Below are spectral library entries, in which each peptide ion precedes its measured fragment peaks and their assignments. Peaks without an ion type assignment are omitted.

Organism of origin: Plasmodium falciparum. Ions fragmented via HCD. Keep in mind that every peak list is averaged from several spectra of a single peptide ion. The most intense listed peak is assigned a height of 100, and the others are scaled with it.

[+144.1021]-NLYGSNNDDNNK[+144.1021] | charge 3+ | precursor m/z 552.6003
[
136.076(67%) = imm. Y
145.109(59%) = cleaved tag
184.072(23%) = int SN-18
201.099(4%) = int NN-28
202.083(6%) = int SN
229.094(14%) = int NN
230.077(7%) = int ND
231.158(7%) = a1
259.152(87%) = b1
291.215(100%) = y1
344.242(32%) = a2
372.237(89%) = b2
388.232(22%) = y2-17
405.258(43%) = y2
502.276(20%) = y3-17
507.303(24%) = a3
519.304(34%) = y3
535.302(34%) = b3
592.324(29%) = b4
617.300(8%) = y4-17
634.331(18%) = y4
661.344(19%) = b5-18
749.356(16%) = y5
793.398(5%) = b6
]
How sure: secure, 99%

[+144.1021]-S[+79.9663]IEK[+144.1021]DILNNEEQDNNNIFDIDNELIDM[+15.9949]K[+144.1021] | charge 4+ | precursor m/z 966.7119
[
145.109(24%) = cleaved tag
200.141(13%) = int LN-28
201.124(21%) = int DI-28
202.083(9%) = int DN-28
216.099(10%) = int NE-28
226.084(16%) = int NE-18
228.136(17%) = int LN
229.094(30%) = int NN
229.120(15%) = int DI
230.079(23%) = int DN
235.109(9%) = int FD-28
244.094(26%) = int NE
263.104(11%) = int FD
291.217(100%) = y1
327.217(12%) = b2-98
342.179(9%) = int LNN
359.121(15%) = int DNE
374.254(87%) = y2-64
422.247(26%) = b5-98^2+
438.253(53%) = y2
471.236(67%) = b5^2+
478.790(8%) = b6-98^2+
489.283(39%) = y3-64
527.779(24%) = b6^2+
553.281(39%) = y3
584.316(8%) = b7^2+
592.356(11%) = b8-98^2+
602.367(27%) = y4-64
641.343(12%) = b8^2+
649.378(9%) = b9-98^2+
649.875(10%) = b9-98^2+ M+1
666.367(22%) = y4
698.368(8%) = b9^2+
713.899(11%) = b10-98^2+
715.453(17%) = y5-64
728.460(9%) = b4-98
762.886(9%) = b10^2+
778.423(9%) = b11-98^2+
779.451(14%) = y5
843.488(27%) = b5-98
941.457(11%) = b5
956.575(13%) = b6-98
1069.658(10%) = b7-98
]
How sure: secure, 99%

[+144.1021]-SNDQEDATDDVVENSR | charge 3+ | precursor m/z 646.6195
[
175.118(5%) = y1
245.075(4%) = int ED
262.150(28%) = y2
332.107(19%) = int TDD
376.192(16%) = y3
461.208(18%) = b3
505.234(53%) = y4
589.267(26%) = b4
604.302(100%) = y5
640.613(7%) = precursor-18^3+
703.370(26%) = y6
718.310(22%) = b5
818.396(31%) = y7
833.334(55%) = b6
904.374(38%) = b7
933.424(39%) = y8
1034.470(19%) = y9
1235.474(31%) = b10
]
How sure: secure, 99%

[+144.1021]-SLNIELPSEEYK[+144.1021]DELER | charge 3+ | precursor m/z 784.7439
[
136.076(29%) = imm. Y
145.109(46%) = cleaved tag
175.118(11%) = y1
232.141(11%) = b1
417.246(21%) = y3
431.275(10%) = a3
459.268(100%) = b3
517.274(11%) = int K[+144.1021]DE
544.357(25%) = a4
546.288(47%) = y4
548.792(25%) = y7^2+
572.352(53%) = b4
604.312(13%) = y8-18^2+
613.313(12%) = y8^2+
630.359(13%) = int K[+144.1021]DEL
661.316(21%) = y5
701.394(79%) = b5
769.876(65%) = y11^2+
779.072(14%) = precursor-17^3+
814.482(19%) = b6
826.416(21%) = y12^2+
890.938(16%) = y13^2+
]
How sure: secure, 99%

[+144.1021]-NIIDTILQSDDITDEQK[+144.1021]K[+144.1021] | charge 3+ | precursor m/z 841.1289
[
145.108(42%) = cleaved tag
187.144(10%) = int TI-28
199.071(9%) = int DT-18
201.123(10%) = int ID-28
215.139(11%) = int TI
217.082(10%) = int DT
229.118(9%) = int ID
231.157(10%) = a1
242.150(16%) = int LQ
259.152(76%) = b1
291.215(80%) = y1
312.155(23%) = int IDT-18
318.093(9%) = int SDD
330.166(23%) = int IDT
344.242(21%) = a2
372.237(71%) = b2
401.755(23%) = y4-18^2+
410.760(34%) = y4^2+
443.250(12%) = int IIDT
457.326(14%) = a3
468.273(9%) = y5^2+
485.321(45%) = b3
518.798(28%) = y6^2+
563.412(37%) = y2
575.340(45%) = y7^2+
600.348(100%) = b4
632.852(33%) = y8^2+
673.458(9%) = y3-18
674.447(15%) = y3-17
683.385(72%) = b5-18
691.471(14%) = y3
701.396(52%) = b5
733.883(16%) = y10^2+
786.488(9%) = a6
788.906(9%) = y11-18^2+
789.401(18%) = y11-17^2+
796.469(40%) = b6-18
797.913(11%) = y11^2+
802.506(13%) = y4-18
814.480(30%) = b6
820.515(32%) = y4
835.127(16%) = precursor-18^3+
854.455(28%) = y12^2+
927.565(18%) = b7
935.542(24%) = y5
961.523(15%) = y14^2+
1019.034(15%) = y15^2+
1036.590(38%) = y6
1075.575(10%) = y16^2+
1149.672(11%) = y7
1264.703(13%) = y8
1379.729(9%) = y9
]
How sure: secure, 99%

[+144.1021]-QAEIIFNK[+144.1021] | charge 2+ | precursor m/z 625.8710
[
145.109(46%) = cleaved tag
291.215(100%) = y1
388.230(22%) = y2-17
405.258(63%) = y2
445.254(9%) = a3
473.248(53%) = b3
552.326(58%) = y3
586.332(44%) = b4
617.357(70%) = precursor-17^2+
665.410(42%) = y4
699.416(19%) = b5
778.495(17%) = y5
907.538(13%) = y6
978.578(21%) = y7
]
How sure: secure, 99%